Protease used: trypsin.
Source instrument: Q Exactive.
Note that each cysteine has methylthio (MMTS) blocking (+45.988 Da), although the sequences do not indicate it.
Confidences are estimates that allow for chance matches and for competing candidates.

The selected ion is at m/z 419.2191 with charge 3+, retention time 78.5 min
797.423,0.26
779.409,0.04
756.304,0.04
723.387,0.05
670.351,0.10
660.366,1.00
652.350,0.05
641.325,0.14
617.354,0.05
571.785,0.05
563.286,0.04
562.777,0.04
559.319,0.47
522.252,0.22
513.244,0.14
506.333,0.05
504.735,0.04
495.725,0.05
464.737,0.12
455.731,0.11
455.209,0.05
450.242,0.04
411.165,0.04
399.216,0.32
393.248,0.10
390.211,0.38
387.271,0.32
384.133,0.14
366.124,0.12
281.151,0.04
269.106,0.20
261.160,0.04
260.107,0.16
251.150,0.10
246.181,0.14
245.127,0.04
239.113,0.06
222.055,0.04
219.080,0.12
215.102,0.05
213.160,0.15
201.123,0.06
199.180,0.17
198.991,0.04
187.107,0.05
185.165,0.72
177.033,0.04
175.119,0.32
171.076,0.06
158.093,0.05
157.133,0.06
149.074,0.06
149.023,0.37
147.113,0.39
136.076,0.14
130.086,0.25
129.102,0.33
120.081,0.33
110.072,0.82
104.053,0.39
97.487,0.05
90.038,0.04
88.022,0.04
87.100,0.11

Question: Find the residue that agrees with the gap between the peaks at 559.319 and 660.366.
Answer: gap=101.047; residue=threonine (T); residue mass=101.048

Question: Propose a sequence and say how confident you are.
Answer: LVDMHTGDVLR [0.99]

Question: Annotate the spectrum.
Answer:
y6	660.366
immonium H	110.072
a2	185.165
y5	559.319
immonium M	104.053
y7-H2O 2+	390.211
y1	175.119
y7 2+	399.216
y3	387.271
y7	797.423
y9 2+	522.252
internal MH	269.106
b2	213.160
y9-H2O 2+	513.244
internal DMH	384.133
y8 2+	464.737
y8-H2O 2+	455.731
internal HT	239.113
y1-NH3	158.093
y10 2+	571.785
internal VD	215.102
internal VD-CO	187.107
y7-H2O	779.409
y10-H2O 2+	562.777

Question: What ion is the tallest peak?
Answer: It is y6 at m/z 660.366: the last 6 residues (TGDVLR), charge 1+.

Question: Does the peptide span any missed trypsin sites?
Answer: None.

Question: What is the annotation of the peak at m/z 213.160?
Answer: It is b2 at m/z 213.160: the first 2 residues (LV), charge 1+.

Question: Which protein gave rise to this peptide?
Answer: Protein DOA1 (DOA1, P36037), residues 204 to 214.